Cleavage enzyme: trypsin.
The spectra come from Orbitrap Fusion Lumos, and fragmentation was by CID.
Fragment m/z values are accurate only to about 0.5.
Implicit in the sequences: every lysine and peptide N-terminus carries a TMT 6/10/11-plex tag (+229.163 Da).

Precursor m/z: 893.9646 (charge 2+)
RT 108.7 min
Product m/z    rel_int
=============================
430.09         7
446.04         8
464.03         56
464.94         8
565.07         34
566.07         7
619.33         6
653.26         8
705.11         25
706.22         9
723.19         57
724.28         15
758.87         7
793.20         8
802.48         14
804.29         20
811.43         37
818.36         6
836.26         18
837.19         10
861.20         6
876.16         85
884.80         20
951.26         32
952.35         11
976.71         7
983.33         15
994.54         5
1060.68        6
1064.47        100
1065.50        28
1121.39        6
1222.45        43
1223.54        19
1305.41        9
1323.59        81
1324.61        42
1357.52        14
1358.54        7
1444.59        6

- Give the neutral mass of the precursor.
  1785.915 Da, the result of (m/z minus 1.00728) times 2.

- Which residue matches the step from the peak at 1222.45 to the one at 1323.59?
  Gap of 101.14 observed, consistent with residue mass 101.05 for threonine (T).

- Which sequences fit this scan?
  LSPGGYFIGTTPNSF (prob. 99%)

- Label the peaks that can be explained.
  * 464.03 = y4
* 565.07 = y5
* 723.19 = y7
* 836.26 = y8
* 983.33 = y9
* 1357.52 = y13
* 1444.59 = y14
* 430.09 = b2
* 804.29 = b6
* 951.26 = b7
* 1064.47 = b8
* 1121.39 = b9
* 1222.45 = b10
* 1323.59 = b11
* 446.04 = y4-H2O
* 705.11 = y7-H2O
* 818.36 = y8-H2O
* 884.80 = parent-H2O++
* 464.94 = y4 iso1
* 566.07 = y5 iso1
* 706.22 = y7-H2O iso1
* 724.28 = y7 iso1
* 837.19 = y8 iso1
* 952.35 = b7 iso1
* 1065.50 = b8 iso1
* 1223.54 = b10 iso1
* 1324.61 = b11 iso1
* 1358.54 = y13 iso1

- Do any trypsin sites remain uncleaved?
  Count: 0.

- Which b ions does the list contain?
  b2, b6, b7, b8, b9, b10 and b11.

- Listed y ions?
  y4, y5, y7, y8, y9, y13 and y14.